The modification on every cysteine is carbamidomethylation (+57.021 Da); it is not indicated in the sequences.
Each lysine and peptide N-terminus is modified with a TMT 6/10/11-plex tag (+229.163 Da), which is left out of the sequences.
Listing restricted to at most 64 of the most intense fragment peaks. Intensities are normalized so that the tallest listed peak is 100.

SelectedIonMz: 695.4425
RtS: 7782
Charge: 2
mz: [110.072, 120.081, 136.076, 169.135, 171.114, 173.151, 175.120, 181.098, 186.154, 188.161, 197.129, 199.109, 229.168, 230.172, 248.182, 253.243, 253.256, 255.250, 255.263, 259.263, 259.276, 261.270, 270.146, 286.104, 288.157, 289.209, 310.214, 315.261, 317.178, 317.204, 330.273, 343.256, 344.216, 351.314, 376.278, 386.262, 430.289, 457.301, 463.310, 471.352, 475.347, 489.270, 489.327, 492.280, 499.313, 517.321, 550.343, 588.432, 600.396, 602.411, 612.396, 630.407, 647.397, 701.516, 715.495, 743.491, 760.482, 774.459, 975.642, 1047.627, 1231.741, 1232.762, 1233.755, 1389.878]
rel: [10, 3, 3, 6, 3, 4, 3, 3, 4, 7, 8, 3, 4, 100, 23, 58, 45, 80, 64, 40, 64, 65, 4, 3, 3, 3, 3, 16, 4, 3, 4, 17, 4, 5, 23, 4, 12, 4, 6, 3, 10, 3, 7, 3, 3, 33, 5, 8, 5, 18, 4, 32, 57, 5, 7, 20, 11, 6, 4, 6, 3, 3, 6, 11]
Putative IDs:
* LSSLLPSSK 99%
Elemental formula: C57[13C]8H114N12[15N]2O18 | Explained intensity: 40% | Backbone bonds with an ion: 8 of 8 | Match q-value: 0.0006
Peaks accounted for: 376.278 y1; 463.310 y2; 550.343 y3; 647.397 y4; 760.482 y5; 1047.627 y8; 343.256 b1; 430.289 b2; 517.321 b3; 630.407 b4; 743.491 b5; 499.313 b3-H2O; 612.396 b4-H2O; 315.261 a1; 489.327 a3; 602.411 a4; 715.495 a5; 1389.878 precursor; 270.146 internal SSL-H2O; 288.157 internal SSL; 230.172 cleaved tag

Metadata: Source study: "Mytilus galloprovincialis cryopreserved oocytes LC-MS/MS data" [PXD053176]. Sampled organism(s): Mytilus galloprovincialis. Sample conditions: material: oocytes; multiplexed conditions: seawater control, DMSO 1.5 M, ethylene glycol 1.5 M, each cryoprotectant with flash freezing or monitored slow freezing; fraction: 8. Enzymatic digestion was performed using trypsin. Run on LTQ Orbitrap Elite.